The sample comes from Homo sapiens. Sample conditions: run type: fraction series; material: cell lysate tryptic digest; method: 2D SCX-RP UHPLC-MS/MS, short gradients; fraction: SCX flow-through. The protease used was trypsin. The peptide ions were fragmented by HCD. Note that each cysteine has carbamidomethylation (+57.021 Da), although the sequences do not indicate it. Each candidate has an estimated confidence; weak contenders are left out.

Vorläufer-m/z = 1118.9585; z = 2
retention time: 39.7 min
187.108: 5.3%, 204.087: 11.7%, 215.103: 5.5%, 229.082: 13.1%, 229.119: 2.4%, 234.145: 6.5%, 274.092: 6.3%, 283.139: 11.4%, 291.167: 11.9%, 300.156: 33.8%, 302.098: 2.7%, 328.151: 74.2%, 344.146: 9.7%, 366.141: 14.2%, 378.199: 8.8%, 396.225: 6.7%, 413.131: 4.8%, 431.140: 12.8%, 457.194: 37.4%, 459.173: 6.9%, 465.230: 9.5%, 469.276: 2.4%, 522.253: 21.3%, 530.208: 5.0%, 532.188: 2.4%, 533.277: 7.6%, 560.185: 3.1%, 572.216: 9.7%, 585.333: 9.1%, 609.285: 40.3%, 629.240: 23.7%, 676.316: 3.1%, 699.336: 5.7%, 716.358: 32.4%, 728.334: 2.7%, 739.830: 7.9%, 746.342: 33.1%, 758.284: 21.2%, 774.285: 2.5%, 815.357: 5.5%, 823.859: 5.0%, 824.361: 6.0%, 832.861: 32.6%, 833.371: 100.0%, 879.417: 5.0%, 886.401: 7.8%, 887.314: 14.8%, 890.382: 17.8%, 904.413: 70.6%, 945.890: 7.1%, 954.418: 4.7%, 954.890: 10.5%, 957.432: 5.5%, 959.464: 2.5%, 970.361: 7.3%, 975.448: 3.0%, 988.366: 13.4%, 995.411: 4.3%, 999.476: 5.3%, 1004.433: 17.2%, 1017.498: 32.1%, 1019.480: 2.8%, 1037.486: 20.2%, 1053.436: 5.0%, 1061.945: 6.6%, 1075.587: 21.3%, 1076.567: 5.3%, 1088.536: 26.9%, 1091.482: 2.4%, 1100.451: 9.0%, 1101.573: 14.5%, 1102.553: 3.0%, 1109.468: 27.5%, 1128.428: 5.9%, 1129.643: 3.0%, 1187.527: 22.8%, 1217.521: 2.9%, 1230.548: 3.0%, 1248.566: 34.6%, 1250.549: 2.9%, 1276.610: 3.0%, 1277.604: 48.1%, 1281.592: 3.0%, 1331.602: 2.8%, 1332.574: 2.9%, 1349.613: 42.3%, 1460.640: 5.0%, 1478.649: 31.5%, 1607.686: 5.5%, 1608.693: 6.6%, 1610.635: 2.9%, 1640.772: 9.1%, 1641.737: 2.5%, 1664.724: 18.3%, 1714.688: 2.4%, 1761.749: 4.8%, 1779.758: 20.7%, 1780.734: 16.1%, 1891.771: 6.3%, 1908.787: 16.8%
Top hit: [Carbamyl]-ADVEDGEETCALASHSGSSGSK [90%]
Modified residues: carbamylation on the N-terminus | Chemical formula: C86H137N27O41S | Precursor mass error: -7.2 ppm | Intensity explained: 54% | Source protein: RING-box protein 2 (RNF7, Q9UBF6) | Protein positions: 2-23 | Residues whose order the peaks leave open: S21-K22
Explained peaks: 187.108 (internal DV-CO), 215.103 (internal DV), 229.119 (internal VE), 234.145 (y2), 291.167 (y3), 302.098 (internal EDG), 344.146 (internal DVE), 378.199 (y4), 431.140 (internal EDGE), 459.173 (internal DVED), 465.230 (y5), 522.253 (y6), 609.285 (y7), 728.334 (y8-H2O), 739.830 (y15 2+), 746.342 (y8), 815.357 (y9-H2O), 823.859 (y17-H2O 2+), 824.361 (y17-H2O 2+ isotope), 832.861 (y17 2+), 833.371 (y9), 886.401 (y10-H2O), 890.382 (y18 2+), 904.413 (y10), 945.890 (y19-H2O 2+), 954.890 (y19 2+), 999.476 (y11-H2O), 1004.433 (y20 2+), 1017.498 (y11), 1053.436 (y21-NH3 2+), 1061.945 (y21 2+), 1088.536 (y12), 1230.548 (y13-H2O), 1248.566 (y13), 1331.602 (y14-H2O), 1332.574 (y14-NH3), 1349.613 (y14), 1460.640 (y15-H2O), 1478.649 (y15), 1607.686 (y16), 1608.693 (y16 isotope), 1610.635 (b15-H2O), 1664.724 (y17), 1761.749 (y18-H2O), 1779.758 (y18), 1891.771 (y19-NH3), 1908.787 (y19)